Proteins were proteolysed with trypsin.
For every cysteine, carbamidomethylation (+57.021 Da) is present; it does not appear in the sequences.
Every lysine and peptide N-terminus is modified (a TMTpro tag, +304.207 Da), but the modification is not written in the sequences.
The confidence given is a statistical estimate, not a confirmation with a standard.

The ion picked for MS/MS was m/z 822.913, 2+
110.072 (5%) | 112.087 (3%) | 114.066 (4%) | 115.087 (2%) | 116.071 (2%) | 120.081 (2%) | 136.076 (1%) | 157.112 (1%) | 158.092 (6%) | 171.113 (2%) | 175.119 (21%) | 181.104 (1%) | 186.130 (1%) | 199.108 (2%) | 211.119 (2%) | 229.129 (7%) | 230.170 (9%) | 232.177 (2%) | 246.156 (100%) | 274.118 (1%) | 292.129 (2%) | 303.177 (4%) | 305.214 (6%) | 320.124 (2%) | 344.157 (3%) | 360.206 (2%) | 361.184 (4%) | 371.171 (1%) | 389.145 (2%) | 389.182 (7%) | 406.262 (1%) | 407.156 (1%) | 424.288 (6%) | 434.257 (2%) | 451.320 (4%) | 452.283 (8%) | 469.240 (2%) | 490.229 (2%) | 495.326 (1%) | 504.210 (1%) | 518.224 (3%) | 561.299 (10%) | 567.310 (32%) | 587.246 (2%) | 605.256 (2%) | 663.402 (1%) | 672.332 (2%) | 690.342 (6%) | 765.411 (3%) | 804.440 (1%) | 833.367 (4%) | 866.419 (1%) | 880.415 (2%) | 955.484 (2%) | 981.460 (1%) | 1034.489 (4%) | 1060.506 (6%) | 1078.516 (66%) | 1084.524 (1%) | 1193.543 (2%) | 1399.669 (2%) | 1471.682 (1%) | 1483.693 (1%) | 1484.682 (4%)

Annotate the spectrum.
* 175.119 = y1
* 246.156 = y2
* 361.184 = y3
* 561.299 = y5
* 690.342 = y6
* 880.415 = y7
* 981.460 = y8
* 1078.516 = y9
* 1193.543 = y10
* 452.283 = b1
* 567.310 = b2
* 765.411 = b4
* 955.484 = b5
* 1084.524 = b6
* 1399.669 = b9
* 158.092 = y1-NH3
* 229.129 = y2-NH3
* 344.157 = y3-NH3
* 672.332 = y6-H2O
* 1060.506 = y9-H2O
* 424.288 = a1
* 171.113 = int. PT-CO
* 199.108 = int. PT
* 274.118 = int. TW[Trp->Kynurenin]-H2O
* 292.129 = int. TW[Trp->Kynurenin]
* 320.124 = int. W[Trp->Kynurenin]E
* 371.171 = int. PTW[Trp->Kynurenin]-H2O
* 389.145 = int. W[Trp->Kynurenin]ES-H2O
* 389.182 = int. PTW[Trp->Kynurenin]
* 407.156 = int. W[Trp->Kynurenin]ES
* 504.210 = int. DPTW[Trp->Kynurenin]
* 518.224 = int. PTW[Trp->Kynurenin]E
* 605.256 = int. PTW[Trp->Kynurenin]ES
* 112.087 = immonium R-NH3
* 120.081 = immonium F
* 305.214 = cleaved tag

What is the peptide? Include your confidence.
FDPTW[Trp->Kynurenin]ESLDAR
Estimated probability: 90%

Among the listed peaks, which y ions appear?
y1, y2, y3, y5, y6, y7, y8, y9 and y10.

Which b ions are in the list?
b1, b2, b4, b5, b6 and b9.